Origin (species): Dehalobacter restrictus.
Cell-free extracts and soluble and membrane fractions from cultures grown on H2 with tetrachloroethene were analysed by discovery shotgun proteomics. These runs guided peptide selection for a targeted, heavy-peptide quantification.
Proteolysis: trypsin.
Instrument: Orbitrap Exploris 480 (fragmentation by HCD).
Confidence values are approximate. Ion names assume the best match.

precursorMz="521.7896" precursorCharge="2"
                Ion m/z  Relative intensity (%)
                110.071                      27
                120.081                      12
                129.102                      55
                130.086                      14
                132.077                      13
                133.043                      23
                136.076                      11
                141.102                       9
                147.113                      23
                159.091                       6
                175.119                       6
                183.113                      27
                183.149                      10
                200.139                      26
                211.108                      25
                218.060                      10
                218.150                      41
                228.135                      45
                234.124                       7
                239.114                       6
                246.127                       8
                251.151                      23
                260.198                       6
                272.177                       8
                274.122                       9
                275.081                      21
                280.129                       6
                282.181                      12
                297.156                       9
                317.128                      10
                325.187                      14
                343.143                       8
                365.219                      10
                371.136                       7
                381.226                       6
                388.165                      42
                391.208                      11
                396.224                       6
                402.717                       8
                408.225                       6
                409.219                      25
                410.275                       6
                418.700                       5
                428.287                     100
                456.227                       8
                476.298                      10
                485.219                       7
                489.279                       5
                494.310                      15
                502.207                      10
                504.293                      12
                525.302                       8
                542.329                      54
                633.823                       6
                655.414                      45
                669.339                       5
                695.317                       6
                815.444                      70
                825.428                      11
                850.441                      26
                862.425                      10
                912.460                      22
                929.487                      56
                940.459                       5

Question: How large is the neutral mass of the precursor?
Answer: With 1.00728 as the proton mass, (m/z − 1.00728) × 2 = 1041.565 Da.

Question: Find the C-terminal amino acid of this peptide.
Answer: Lysine, i.e. K.

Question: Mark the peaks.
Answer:
147.11 → y1 +K
218.15 → y2 +A
428.29 → y4 +PI
542.33 → y5 +N
655.41 → y6 +L
815.44 → y7 +C[Carbamidomethyl]
408.23 → y7^2
929.49 → y8 +N
228.14 → b2 +IN
388.17 → b3 +C[Carbamidomethyl]
825.43 → b7
129.10 → y1-18
130.09 → y1-17
410.28 → y4-18
525.30 → y5-17
912.46 → y8-17
211.11 → b2-17
371.14 → b3-17
695.32 → b6-17
200.14 → a2
246.13 → int. C[Carbamidomethyl]L-28
274.12 → int. C[Carbamidomethyl]L
275.08 → int. NC[Carbamidomethyl]
282.18 → int. PIA
325.19 → int. LNP
396.22 → int. NPIA
485.22 → int. C[Carbamidomethyl]LNP
502.21 → int. NC[Carbamidomethyl]LN
133.04 → imm C(cam)

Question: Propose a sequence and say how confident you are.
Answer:
#1 INC[Carbamidomethyl]LNPIAK: near certain